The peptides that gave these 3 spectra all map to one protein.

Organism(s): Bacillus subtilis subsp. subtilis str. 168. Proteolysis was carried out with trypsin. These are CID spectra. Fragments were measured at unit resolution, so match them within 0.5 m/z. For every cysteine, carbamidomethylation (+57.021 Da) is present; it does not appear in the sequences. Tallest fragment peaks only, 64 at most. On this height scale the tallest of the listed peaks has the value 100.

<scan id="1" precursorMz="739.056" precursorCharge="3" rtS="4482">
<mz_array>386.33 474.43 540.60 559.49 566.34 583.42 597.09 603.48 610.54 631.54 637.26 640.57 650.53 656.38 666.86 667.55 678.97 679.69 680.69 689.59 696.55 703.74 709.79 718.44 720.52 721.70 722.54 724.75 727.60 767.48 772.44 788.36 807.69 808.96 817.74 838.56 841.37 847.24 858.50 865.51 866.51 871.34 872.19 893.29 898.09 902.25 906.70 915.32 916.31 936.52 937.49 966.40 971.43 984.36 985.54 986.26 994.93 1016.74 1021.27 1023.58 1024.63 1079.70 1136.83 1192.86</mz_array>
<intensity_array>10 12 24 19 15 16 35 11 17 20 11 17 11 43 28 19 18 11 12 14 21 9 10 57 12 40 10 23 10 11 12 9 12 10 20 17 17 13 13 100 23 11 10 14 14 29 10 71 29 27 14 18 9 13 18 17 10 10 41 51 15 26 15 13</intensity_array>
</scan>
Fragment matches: 474.43 is y4, 603.48 is y5 +E, 718.44 is y6 +D, 865.51 is y7 +F, 936.52 is y8 +A, 1023.58 is y9 +S, 689.59 is y12++ +QIL, 902.25 is y17++, 583.42 is b7, 696.55 is b8 +L, 767.48 is b9 +A, 838.56 is b10 +A, 540.60 is b12++ +QI, 1192.86 is b13 +L, 597.09 is b13++, 640.57 is b14++ +S, 1021.27 is b21++, 566.34 is b7-NH3, 985.54 is b20++ or y19-H2O++, 1079.70 is b12 or y21++, 866.51 is y7 iso1, 937.49 is y8 iso1, 1024.63 is y9 iso1
Proposed peptide: GAVNAGLLAAQILSAFDEDLAR (secure, 99%)

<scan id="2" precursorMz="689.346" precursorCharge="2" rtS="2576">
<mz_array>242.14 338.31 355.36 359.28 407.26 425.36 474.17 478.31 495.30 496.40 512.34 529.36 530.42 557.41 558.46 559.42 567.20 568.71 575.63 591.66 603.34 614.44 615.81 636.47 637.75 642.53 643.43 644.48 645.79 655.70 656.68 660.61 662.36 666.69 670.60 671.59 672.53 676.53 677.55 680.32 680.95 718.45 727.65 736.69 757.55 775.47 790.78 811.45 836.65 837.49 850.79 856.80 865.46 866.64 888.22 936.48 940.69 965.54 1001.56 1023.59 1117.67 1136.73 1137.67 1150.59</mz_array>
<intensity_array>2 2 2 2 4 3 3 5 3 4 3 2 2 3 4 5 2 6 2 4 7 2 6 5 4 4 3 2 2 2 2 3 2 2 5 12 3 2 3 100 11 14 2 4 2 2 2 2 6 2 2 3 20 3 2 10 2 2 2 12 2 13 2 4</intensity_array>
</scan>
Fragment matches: 359.28 is y3 +LAR, 474.17 is y4 +D, 603.34 is y5 +E, 718.45 is y6 +D, 865.46 is y7 +F, 936.48 is y8 +A, 1023.59 is y9 +S, 512.34 is y9++, 1136.73 is y10 +L, 242.14 is b2 +QI, 355.36 is b3 +L, 660.61 is b6 +SAF, 775.47 is b7 +D, 338.31 is b3-NH3, 425.36 is b4-NH3, 495.30 is b5-H2O, 496.40 is b5-NH3, 642.53 is b6-H2O, 757.55 is b7-H2O, 1001.56 is b9-H2O, 680.32 is precursor-H2O++, 866.64 is y7 iso1, 1137.67 is y10 iso1
Proposed peptide: QILSAFDEDLAR (probable, 90%)

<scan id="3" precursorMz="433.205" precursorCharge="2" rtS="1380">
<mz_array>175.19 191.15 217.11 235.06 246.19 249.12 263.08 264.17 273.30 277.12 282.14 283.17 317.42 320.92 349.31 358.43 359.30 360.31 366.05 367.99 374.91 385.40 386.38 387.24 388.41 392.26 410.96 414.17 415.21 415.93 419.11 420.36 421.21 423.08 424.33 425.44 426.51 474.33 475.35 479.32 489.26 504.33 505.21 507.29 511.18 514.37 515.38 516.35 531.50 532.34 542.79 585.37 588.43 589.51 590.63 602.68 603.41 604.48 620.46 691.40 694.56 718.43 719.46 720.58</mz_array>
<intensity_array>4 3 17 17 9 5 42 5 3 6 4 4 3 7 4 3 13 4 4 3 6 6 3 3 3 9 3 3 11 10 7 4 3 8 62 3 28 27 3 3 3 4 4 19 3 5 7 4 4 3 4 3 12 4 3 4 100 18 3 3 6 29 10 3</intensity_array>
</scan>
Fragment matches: 175.19 is y1 +R, 246.19 is y2 +A, 359.30 is y3 +L, 474.33 is y4 +D, 603.41 is y5 +E, 718.43 is y6 +D, 263.08 is b2 +FD, 392.26 is b3 +E, 507.29 is b4 +D, 691.40 is b6 +LA, 585.37 is y5-H2O, 489.26 is b4-H2O, 235.06 is a2, 424.33 is precursor-H2O++, 360.31 is y3 iso1, 475.35 is y4 iso1, 604.48 is y5 iso1, 719.46 is y6 iso1
Proposed peptide: FDEDLAR (secure, 99%)

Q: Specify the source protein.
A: N5-carboxyaminoimidazole ribonucleotide mutase (purE, P12044).

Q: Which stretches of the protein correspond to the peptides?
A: GAVNAGLLAAQILSAFDEDLAR (120-141), QILSAFDEDLAR (130-141), FDEDLAR (135-141).

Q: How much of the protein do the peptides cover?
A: The coverage comes to 22 of 162 residues, or 14%.